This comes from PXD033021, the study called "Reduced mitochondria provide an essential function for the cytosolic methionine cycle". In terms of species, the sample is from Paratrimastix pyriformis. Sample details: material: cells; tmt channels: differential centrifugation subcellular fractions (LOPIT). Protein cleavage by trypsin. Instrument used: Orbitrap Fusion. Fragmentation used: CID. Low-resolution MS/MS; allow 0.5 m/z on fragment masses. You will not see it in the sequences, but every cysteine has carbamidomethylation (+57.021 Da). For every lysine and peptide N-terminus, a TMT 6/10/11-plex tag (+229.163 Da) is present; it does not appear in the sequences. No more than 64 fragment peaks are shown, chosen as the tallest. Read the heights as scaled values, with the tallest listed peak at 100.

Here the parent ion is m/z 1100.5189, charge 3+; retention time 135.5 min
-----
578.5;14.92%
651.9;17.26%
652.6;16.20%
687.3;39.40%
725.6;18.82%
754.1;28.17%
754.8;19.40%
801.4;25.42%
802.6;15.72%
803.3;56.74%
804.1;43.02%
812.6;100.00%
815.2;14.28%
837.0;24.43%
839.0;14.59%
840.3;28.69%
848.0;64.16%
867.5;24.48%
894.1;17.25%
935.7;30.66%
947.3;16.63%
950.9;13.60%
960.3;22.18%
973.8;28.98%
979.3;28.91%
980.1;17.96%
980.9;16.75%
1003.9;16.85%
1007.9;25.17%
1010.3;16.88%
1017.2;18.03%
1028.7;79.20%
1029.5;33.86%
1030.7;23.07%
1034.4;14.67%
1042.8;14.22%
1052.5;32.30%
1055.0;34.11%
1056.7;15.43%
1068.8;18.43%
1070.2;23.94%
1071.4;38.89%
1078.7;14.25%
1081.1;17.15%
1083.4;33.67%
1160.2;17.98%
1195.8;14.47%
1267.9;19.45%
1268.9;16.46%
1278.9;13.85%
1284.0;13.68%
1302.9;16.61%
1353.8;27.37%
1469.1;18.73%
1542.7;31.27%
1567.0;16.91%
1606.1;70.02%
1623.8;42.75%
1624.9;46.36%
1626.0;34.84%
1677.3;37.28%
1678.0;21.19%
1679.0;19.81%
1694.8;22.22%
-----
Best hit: LCALNPEAGFFGVAPGTSNESNGNAM(ox)AAMR (0.30) or LCALNPEAGFFGVAPGTSNESNGNAMAAM(ox)R (0.25)
These differ only in where the modification sits.
Neutral mass: 3298.535 Da
Ion assignments (top candidate):
-----
578.5;14.92% "b9^2 or y5-17"
651.9;17.26% "n/a"
652.6;16.20% "n/a"
687.3;39.40% "b4"
725.6;18.82% "n/a"
754.1;28.17% "n/a"
754.8;19.40% "n/a"
801.4;25.42% "b5"
802.6;15.72% "n/a"
803.3;56.74% "n/a"
804.1;43.02% "n/a"
812.6;100.00% "y16^2"
815.2;14.28% "n/a"
837.0;24.43% "n/a"
839.0;14.59% "n/a"
840.3;28.69% "n/a"
848.0;64.16% "y17^2"
867.5;24.48% "n/a"
894.1;17.25% "n/a"
935.7;30.66% "n/a"
947.3;16.63% "n/a"
950.9;13.60% "n/a"
960.3;22.18% "n/a"
973.8;28.98% "n/a"
979.3;28.91% "n/a"
980.1;17.96% "n/a"
980.9;16.75% "n/a"
1003.9;16.85% "n/a"
1007.9;25.17% "n/a"
1010.3;16.88% "b18^2"
1017.2;18.03% "n/a"
1028.7;79.20% "n/a"
1029.5;33.86% "n/a"
1030.7;23.07% "n/a"
1034.4;14.67% "n/a"
1042.8;14.22% "n/a"
1052.5;32.30% "n/a"
1055.0;34.11% "n/a"
1056.7;15.43% "n/a"
1068.8;18.43% "n/a"
1070.2;23.94% "n/a"
1071.4;38.89% "n/a"
1078.7;14.25% "n/a"
1081.1;17.15% "n/a"
1083.4;33.67% "n/a"
1160.2;17.98% "n/a"
1195.8;14.47% "n/a"
1267.9;19.45% "n/a"
1268.9;16.46% "n/a"
1278.9;13.85% "n/a"
1284.0;13.68% "n/a"
1302.9;16.61% "b10"
1353.8;27.37% "n/a"
1469.1;18.73% "n/a"
1542.7;31.27% "n/a"
1567.0;16.91% "n/a"
1606.1;70.02% "b13"
1623.8;42.75% "y16"
1624.9;46.36% "y16 isotope"
1626.0;34.84% "n/a"
1677.3;37.28% "n/a"
1678.0;21.19% "n/a"
1679.0;19.81% "n/a"
1694.8;22.22% "y17"
-----